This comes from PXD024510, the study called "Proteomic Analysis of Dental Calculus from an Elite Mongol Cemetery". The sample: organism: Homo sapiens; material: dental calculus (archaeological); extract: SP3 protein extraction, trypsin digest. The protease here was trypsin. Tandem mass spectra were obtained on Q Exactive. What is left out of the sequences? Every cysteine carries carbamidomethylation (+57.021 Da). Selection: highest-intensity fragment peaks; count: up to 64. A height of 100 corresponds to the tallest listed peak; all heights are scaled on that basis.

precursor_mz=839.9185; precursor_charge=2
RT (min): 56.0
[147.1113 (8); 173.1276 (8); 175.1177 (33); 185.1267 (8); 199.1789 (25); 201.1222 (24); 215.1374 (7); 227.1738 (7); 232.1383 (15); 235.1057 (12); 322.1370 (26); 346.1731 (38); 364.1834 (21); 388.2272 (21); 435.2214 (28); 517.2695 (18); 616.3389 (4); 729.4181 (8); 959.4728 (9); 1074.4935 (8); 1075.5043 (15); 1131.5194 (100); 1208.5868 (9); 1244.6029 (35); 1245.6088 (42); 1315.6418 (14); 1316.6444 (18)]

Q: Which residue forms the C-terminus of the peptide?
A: Arginine [R].

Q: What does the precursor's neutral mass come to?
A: The value is 1677.822 Da, the product of (m/z − 1.00728) and 2.

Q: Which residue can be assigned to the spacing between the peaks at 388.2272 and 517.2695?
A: Measured gap 129.0423 versus residue mass 129.0426: a match to glutamate (E).

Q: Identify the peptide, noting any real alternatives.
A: LSYALGDDDLVEGVGR
Confidence in the match: secure, 99%

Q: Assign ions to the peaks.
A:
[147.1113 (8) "n/a"; 173.1276 (8) "a2"; 175.1177 (33) "y1"; 185.1267 (8) "internal AL"; 199.1789 (25) "n/a"; 201.1222 (24) "b2"; 215.1374 (7) "n/a"; 227.1738 (7) "n/a"; 232.1383 (15) "y2"; 235.1057 (12) "internal YA"; 322.1370 (26) "internal SYA"; 346.1731 (38) "b3-18"; 364.1834 (21) "b3"; 388.2272 (21) "y4"; 435.2214 (28) "b4"; 517.2695 (18) "y5"; 616.3389 (4) "y6"; 729.4181 (8) "y7"; 959.4728 (9) "y9"; 1074.4935 (8) "y10"; 1075.5043 (15) "n/a"; 1131.5194 (100) "y11"; 1208.5868 (9) "n/a"; 1244.6029 (35) "y12"; 1245.6088 (42) "y12 13C"; 1315.6418 (14) "y13"; 1316.6444 (18) "y13 13C"]